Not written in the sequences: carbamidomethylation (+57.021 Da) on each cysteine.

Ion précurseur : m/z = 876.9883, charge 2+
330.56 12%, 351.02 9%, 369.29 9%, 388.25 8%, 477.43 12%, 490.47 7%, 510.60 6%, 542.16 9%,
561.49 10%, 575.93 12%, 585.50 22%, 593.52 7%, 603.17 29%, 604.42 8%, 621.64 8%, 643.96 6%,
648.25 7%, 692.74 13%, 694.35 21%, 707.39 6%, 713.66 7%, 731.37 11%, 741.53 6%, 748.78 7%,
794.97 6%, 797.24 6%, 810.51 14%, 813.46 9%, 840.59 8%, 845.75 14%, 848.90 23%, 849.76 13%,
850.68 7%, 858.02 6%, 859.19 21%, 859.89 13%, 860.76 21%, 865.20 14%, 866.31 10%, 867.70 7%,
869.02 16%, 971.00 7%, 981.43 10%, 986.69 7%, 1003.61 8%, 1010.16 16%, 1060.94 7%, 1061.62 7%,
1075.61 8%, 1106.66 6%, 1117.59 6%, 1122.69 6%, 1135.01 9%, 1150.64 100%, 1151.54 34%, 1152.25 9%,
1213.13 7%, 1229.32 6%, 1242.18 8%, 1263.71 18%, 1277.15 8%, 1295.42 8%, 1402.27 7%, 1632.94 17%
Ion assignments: 575.93 -> y10²⁺, 603.17 -> b6, 797.24 -> b8, 810.51 -> y15-H2O²⁺, 1150.64 -> y10, 1151.54 -> y10 iso1, 1263.71 -> y11
Assignment: DGGFILPPAQIWPTIK - highly likely, 90%
Modified residues: none; Elemental formula: C85H129N19O21; Monoisotopic mass: 1751.9610 Da; Precursor error: +0.6 ppm; Matched intensity: 27%; Bonds covered: 3 of 15; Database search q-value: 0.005; From protein: Metallocarboxypeptidase A-like protein like (HYQ45_002363, A0A8I2ZZA7); Protein positions: 410-425; Protein's organism: Verticillium longisporum; Neutral mass: 1751.962 Da; Order not shown by the fragments: D1-I5, A9-K16

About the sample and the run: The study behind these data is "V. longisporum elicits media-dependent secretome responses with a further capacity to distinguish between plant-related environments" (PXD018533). Taxon: Verticillium longisporum. Conditions of this sample: strain: Vl43; material: culture supernatant (exoproteome); medium: simulated xylem medium; time: 4 days in test medium after 4 days pre-culture. Proteins were subjected to digestion with trypsin. Precursors were fragmented using CID; instrument: LTQ Orbitrap Velos. The fragment scans are low resolution (about ±0.5 m/z).